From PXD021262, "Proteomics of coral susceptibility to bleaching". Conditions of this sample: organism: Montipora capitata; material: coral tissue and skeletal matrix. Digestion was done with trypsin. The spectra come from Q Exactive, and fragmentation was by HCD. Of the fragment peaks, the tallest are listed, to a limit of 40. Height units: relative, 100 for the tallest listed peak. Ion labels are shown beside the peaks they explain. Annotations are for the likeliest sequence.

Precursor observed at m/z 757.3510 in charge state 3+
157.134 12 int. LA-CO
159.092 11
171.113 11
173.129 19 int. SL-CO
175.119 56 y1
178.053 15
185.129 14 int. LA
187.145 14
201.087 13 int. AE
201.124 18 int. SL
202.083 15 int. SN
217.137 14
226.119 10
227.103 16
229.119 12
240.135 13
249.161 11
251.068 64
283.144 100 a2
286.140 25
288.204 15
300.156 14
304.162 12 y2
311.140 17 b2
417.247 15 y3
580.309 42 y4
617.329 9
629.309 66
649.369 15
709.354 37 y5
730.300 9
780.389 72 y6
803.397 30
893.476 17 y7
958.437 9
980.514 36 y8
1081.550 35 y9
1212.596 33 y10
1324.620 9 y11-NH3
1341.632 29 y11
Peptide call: FYSSNSDKEMTSLAEYIER
Posterior probability: 99%
Competing matches: none found
Elemental formula: C98H148N24O36S; Share of listed intensity explained: 61%; Cleavages seen: 12 of 18; Precursor neutral mass: 2269.031 Da; Order taken from the database: F1-Y2, S3-K8